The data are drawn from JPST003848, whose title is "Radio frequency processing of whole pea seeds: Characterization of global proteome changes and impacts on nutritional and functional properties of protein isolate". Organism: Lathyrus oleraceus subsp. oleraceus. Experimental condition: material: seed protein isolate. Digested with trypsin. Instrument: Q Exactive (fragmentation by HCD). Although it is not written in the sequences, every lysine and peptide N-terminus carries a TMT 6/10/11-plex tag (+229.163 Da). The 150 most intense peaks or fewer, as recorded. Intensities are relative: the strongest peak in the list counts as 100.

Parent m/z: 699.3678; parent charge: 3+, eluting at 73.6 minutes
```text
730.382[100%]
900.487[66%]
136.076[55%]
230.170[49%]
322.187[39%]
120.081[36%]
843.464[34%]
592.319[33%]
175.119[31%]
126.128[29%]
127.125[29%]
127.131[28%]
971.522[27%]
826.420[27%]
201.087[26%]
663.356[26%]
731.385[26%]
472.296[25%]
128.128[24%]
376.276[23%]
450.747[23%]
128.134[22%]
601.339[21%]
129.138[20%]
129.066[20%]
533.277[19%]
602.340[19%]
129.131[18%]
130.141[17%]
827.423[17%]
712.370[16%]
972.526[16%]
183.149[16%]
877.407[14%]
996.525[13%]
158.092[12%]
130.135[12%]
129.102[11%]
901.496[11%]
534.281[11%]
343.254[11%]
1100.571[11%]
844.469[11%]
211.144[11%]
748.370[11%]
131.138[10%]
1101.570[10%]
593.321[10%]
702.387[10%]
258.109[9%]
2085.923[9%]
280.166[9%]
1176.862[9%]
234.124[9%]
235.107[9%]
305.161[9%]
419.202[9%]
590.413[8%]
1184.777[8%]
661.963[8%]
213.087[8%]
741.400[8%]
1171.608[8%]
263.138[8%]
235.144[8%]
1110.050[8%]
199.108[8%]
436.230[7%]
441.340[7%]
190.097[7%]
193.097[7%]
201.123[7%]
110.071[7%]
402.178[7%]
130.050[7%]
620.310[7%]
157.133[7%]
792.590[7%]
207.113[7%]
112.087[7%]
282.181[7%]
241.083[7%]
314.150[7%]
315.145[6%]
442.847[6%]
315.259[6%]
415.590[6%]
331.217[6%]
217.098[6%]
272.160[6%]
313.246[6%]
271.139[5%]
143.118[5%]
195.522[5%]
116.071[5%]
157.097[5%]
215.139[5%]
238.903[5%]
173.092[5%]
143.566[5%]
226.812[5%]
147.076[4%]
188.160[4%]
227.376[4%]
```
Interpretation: IEEELGAEAVYAGVNFR
Posterior probability: 0.99
Modified residues: only the fixed ones; Theoretical neutral mass: 2095.0789 Da; Mass error: +1.3 ppm; Bonds covered: 15 of 16; From protein: phosphopyruvate hydratase (KIW84_031434, A0A9D4XT24); Location: 422-438; Species: Pisum sativum; Precursor neutral mass: 2095.082 Da; Order not shown by the fragments: G13-V14
Peaks accounted for: 175.12 y1; 322.19 y2; 436.23 y3; 592.32 y5; 663.36 y6; 826.42 y7; 996.53 y9; 343.25 b1; 472.30 b2; 601.34 b3; 730.38 b4; 843.46 b5; 900.49 b6; 971.52 b7; 1100.57 b8; 1171.61 b9; 158.09 y1-NH3; 305.16 y2-NH3; 419.20 y3-NH3; 712.37 b4-H2O; 315.26 a1; 702.39 a4; 129.07 internal GA; 129.10 internal GV-CO; 157.10 internal GV; 173.09 internal AE-CO; 201.09 internal AE; 207.11 internal YA-CO; 235.11 internal YA; 235.14 internal VY-CO; 258.11 internal GAE; 263.14 internal VY; 271.14 internal GVN; 112.09 Imm-R-NH3; 120.08 Imm-F; 136.08 Imm-Y; 230.17 whole tag; 126.13 reporter; 127.13 reporter; 127.13 reporter; 128.13 reporter; 128.13 reporter; 129.13 reporter; 129.14 reporter; 130.14 reporter; 130.14 reporter; 131.14 reporter; 593.32 y5 M+1; 731.39 b4 M+1; 827.42 y7 M+1; 844.47 b5 M+1; 901.50 b6 M+1; 972.53 b7 M+1; 1101.57 b8 M+1